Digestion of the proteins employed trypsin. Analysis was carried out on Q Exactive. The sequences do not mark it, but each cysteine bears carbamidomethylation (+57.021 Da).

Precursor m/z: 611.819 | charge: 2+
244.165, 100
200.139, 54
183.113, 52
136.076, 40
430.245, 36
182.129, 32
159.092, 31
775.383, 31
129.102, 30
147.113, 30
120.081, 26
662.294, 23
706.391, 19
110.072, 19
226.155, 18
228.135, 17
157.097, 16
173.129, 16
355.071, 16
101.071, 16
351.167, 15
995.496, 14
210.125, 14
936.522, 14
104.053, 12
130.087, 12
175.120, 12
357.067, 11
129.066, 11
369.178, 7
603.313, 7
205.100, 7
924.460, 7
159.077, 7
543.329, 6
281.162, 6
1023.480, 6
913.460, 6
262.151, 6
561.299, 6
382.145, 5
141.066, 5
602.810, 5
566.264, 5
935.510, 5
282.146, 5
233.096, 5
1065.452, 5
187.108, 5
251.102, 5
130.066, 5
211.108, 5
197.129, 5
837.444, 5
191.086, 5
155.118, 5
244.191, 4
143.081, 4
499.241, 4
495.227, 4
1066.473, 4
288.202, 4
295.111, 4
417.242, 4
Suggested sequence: QVASMYLWPK
Match confidence: 0.99
Modifications: none
Monoisotopic mass: 1221.6216 Da
Share of listed intensity explained: 62%
Residues the ladder does not order: Q1-V2, S4-M5
Peak identities: 101.07 [a1], 104.05 [imm(M)], 129.10 [y1-H2O], 130.09 [y1-NH3], 136.08 [imm(Y)], 141.07 [int(AS-H2O)], 147.11 [y1], 159.08 [int(AS)], 159.09 [imm(W)], 200.14 [a2], 210.13 [b2-H2O], 211.11 [b2-NH3], 226.16 [y2-H2O], 228.14 [b2], 244.17 [y2], 281.16 [b3-H2O], 282.15 [b3-NH3], 295.11 [int(MY)], 369.18 [b4-NH3], 382.15 [int(SMY)], 430.25 [y3], 495.23 [int(SMYL)], 543.33 [y4], 602.81 [p-H2O++], 603.31 [p-H2O++ isotope], 662.29 [b6-H2O], 706.39 [y5], 775.38 [b7-H2O], 924.46 [y7], 995.50 [y8]